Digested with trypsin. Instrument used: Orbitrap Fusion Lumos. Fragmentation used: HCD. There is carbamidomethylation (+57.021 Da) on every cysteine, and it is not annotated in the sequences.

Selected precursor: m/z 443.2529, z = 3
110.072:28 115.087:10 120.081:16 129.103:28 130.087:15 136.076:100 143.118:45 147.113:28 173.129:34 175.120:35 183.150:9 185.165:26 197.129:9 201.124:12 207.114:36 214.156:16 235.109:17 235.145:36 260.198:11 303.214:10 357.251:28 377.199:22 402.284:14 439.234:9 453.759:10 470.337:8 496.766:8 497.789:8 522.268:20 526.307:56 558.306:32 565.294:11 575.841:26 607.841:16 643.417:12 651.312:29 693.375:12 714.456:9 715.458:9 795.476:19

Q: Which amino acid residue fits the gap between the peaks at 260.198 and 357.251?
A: The difference is 97.053, which corresponds to proline (P), residue mass 97.053.

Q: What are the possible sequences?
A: VYAAQSTHLPLK
Chance of being right: 0.99

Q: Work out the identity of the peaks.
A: imm. Y = 136.076, a2 = 235.145, y1 = 147.113, y3 = 357.251, y1-H2O = 129.103, imm. H = 110.072, y7 = 795.476, y1-NH3 = 130.087, y2 = 260.198, y8-NH3++ = 453.759, STHL internal = 439.234, y4 = 470.337, y9++ = 497.789

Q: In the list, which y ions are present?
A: y1, y2, y3, y4, y7 and y9.

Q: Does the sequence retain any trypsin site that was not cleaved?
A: No missed cleavages.